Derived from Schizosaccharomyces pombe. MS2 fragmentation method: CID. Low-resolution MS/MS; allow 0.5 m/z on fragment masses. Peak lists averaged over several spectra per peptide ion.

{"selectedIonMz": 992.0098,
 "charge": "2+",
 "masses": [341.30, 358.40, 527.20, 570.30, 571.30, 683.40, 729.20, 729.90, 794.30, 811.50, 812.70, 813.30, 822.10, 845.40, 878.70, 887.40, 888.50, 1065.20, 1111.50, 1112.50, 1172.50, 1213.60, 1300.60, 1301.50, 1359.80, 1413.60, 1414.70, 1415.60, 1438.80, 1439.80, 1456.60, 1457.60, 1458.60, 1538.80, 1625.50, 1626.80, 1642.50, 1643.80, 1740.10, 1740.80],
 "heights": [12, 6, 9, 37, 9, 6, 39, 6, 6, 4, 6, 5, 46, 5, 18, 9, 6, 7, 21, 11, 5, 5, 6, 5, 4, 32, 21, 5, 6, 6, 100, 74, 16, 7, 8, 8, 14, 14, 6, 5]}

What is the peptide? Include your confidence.
- NILWPTFHYQIPDNPK (confidence 99%)

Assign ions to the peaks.
  341.30 b3
  358.40 y3
  527.20 b4
  570.30 y5
  571.30 y5 isotope
  683.40 y6
  729.20 y12^2+
  794.30 y7-17
  811.50 y7
  822.10 y13^2+
  878.70 y14^2+
  1111.50 y9
  1112.50 y9 isotope
  1172.50 b9
  1300.60 b10
  1301.50 b10 isotope
  1359.80 y11
  1413.60 b11
  1414.70 b11 isotope
  1438.80 y12-18
  1439.80 y12-18 isotope
  1456.60 y12
  1457.60 y12 isotope
  1625.50 b13 or y13-17
  1642.50 y13

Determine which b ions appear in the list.
b3, b4, b9, b10 and b11.